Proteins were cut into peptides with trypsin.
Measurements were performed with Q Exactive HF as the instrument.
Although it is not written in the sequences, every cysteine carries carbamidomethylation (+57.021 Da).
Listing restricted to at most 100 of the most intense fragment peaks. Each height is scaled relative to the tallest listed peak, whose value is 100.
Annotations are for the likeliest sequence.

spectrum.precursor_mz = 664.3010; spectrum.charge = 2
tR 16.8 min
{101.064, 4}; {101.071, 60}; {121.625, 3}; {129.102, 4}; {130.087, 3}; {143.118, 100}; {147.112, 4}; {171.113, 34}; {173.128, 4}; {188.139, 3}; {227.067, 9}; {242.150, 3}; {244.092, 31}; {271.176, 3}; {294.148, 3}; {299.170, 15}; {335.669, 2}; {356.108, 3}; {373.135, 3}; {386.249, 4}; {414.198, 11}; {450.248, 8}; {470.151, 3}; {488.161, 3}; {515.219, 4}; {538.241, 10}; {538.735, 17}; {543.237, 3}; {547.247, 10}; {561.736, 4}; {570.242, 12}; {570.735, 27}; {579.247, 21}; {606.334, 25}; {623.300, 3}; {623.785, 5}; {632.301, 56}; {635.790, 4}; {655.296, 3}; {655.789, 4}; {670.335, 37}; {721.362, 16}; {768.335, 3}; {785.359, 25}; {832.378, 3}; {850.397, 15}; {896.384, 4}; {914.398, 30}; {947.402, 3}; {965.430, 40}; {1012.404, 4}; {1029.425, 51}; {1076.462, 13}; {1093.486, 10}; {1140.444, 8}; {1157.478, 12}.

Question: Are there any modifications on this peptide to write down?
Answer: Yes. Modification list: oxidation on M10.

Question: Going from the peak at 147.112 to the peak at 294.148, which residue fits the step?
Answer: Peak-to-peak difference 147.036; matches methionine (M) with oxidation, residue mass 147.035.

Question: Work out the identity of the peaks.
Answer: 101.071: imm(Q); 129.102: y1-H2O; 130.087: y1-NH3; 143.118: a2; 147.112: y1; 171.113: b2; 242.150: internal LQ; 244.092: internal QD; 271.176: a3; 294.148: y2; 299.170: b3; 335.669: y5++; 373.135: internal QDE; 386.249: y3-CH4SO; 414.198: b4; 450.248: y3; 488.161: internal QDED; 515.219: y8++; 543.237: b5; 547.247: y9-CH4SO++; 570.242: y9-H2O++; 570.735: y9-NH3++; 579.247: y9++; 606.334: y5-CH4SO; 632.301: precursor-CH4SO++; 635.790: y10++; 655.296: precursor-H2O++; 655.789: precursor-NH3++; 670.335: y5; 721.362: y6-CH4SO; 768.335: y6-NH3; 785.359: y6; 850.397: y7-CH4SO; 896.384: y7-H2O; 914.398: y7; 965.430: y8-CH4SO; 1012.404: y8-NH3; 1029.425: y8; 1093.486: y9-CH4SO; 1140.444: y9-NH3; 1157.478: y9

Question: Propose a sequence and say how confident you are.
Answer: GLQDEDGYRM(ox)K
Probability correct: 0.99